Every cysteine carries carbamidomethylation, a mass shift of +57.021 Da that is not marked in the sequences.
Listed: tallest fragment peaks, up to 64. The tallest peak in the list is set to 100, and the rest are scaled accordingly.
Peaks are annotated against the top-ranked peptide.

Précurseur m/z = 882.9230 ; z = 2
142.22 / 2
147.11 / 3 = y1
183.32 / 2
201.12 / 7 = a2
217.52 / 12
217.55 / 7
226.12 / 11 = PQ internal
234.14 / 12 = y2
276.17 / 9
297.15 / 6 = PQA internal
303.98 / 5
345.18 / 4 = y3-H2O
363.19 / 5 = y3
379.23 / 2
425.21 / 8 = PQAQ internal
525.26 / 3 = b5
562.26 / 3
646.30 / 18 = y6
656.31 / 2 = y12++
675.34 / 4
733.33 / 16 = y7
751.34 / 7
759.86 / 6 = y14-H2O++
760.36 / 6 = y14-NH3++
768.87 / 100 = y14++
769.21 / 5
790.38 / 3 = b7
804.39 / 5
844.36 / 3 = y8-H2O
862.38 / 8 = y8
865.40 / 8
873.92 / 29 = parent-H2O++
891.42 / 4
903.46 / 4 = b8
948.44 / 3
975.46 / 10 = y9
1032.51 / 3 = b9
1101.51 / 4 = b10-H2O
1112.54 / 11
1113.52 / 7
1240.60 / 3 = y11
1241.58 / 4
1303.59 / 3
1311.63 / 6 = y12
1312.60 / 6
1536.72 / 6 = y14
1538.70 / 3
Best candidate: EVPQAQHLESPGEESK
Match probability: 99%
Mods: none
Precursor mass error: -0.7 ppm
Protein match: Small ribosomal subunit protein mS23 (MRPS23, Q2NL27)
Location: 170-185
Organism: Bos taurus

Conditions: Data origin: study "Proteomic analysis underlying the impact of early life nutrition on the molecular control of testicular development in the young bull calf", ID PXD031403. Sample origin: Bos taurus. Recorded for this sample: material: testes parenchyma. The protease here was trypsin. Instrument = Q Exactive; fragmentation = HCD.